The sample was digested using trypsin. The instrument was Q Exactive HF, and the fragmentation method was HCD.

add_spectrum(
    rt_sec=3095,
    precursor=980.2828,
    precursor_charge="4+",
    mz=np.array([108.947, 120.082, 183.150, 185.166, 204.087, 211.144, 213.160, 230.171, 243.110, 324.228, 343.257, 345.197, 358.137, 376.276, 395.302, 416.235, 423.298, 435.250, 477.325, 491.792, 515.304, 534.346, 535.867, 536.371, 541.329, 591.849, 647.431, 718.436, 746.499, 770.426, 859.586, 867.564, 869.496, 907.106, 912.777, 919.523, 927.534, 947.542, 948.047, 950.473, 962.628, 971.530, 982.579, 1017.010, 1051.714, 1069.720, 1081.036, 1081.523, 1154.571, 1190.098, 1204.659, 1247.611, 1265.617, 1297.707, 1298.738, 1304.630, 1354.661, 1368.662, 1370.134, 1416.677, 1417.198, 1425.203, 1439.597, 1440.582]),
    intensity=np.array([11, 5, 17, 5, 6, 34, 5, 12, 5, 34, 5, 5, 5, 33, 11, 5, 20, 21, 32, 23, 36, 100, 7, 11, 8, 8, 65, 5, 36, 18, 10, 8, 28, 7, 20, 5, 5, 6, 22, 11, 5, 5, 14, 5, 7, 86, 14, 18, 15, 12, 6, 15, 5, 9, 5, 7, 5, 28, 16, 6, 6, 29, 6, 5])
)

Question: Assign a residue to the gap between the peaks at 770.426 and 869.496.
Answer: The spacing comes out at 99.070. That corresponds to valine (V), residue mass 99.068.

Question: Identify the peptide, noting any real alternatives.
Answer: [TMT6plex]-DAVPTGVLVTN[Deamidated]GDYDREQFADNQIPLLVIGTK[TMT6plex]
How sure: very likely, 90%

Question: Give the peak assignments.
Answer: 120.082 is imm. F | 183.150 is int(IP-CO) | 185.166 is int(VL-CO) | 211.144 is int(IP) | 213.160 is int(VL) | 230.171 is whole tag | 243.110 is int(NQ) | 324.228 is int(IPL) | 345.197 is b(1) | 358.137 is int(DNQ) | 376.276 is y(1) | 416.235 is b(2) | 423.298 is int(PLLV) | 477.325 is y(2) | 515.304 is b(3) | 534.346 is y(3) | 647.431 is y(4) | 746.499 is y(5) | 770.426 is b(6) | 859.586 is y(6) | 869.496 is b(7) | 982.579 is b(8) | 1017.010 is b(17)++ | 1051.714 is y(8)-H2O | 1069.720 is y(8) | 1081.036 is b(18)++ | 1154.571 is b(19)++ | 1190.098 is b(20)++ | 1247.611 is b(21)++ | 1304.630 is b(22)++ | 1368.662 is b(23)++ | 1416.677 is b(24)-NH3++ | 1425.203 is b(24)++

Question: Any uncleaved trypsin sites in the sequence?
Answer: 1 found, after R16.

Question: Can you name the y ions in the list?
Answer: y1, y2, y3, y4, y5, y6 and y8.